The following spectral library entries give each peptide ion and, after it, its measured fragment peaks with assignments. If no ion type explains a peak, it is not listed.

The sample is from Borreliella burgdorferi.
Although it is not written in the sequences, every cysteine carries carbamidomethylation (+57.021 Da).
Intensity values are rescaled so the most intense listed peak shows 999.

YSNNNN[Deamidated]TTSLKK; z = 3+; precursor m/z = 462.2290
```
[129.10, 415] <y(1)-18>
[130.09, 65] <y(1)-17>
[136.08, 999] <immonium Y>
[147.11, 111] <y(1)>
[171.08, 16] <int TS-18>
[184.07, 40] <int SN-18>
[185.09, 15] <int TT-18>
[189.09, 26] <int TS>
[201.10, 20] <int NN-28>
[202.08, 78] <int SN>
[203.10, 18] <int TT>
[217.08, 17] <int N[Deamidated]T>
[223.11, 165] <a(2)>
[229.09, 52] <int NN>
[242.19, 37] <int LK>
[251.10, 61] <b(2)>
[257.20, 22] <y(2)-18>
[275.21, 113] <y(2)>
[288.69, 27] <y(5)^2+>
[339.21, 26] <y(6)^2+>
[344.12, 16] <int NNN[Deamidated]>
[347.14, 16] <b(3)-18>
[365.15, 15] <b(3)>
[388.29, 45] <y(3)>
[396.73, 29] <y(7)^2+>
[453.75, 17] <y(8)^2+>
[475.32, 128] <y(4)>
[479.19, 31] <b(4)>
[502.26, 20] <y(9)-17^2+>
[510.77, 27] <y(9)^2+>
[559.28, 20] <y(10)-17^2+>
[567.79, 37] <y(10)^2+>
[576.37, 208] <y(5)>
[593.23, 14] <b(5)>
[602.30, 23] <y(11)-18^2+>
[602.80, 46] <y(11)-17^2+>
[611.31, 69] <y(11)^2+>
[677.42, 161] <y(6)>
[774.43, 23] <y(7)-18>
[792.45, 155] <y(7)>
[889.47, 29] <y(8)-17>
[906.49, 74] <y(8)>
[1002.52, 15] <y(9)-18>
[1003.50, 38] <y(9)-17>
[1020.53, 54] <y(9)>
```
Confidence: 99%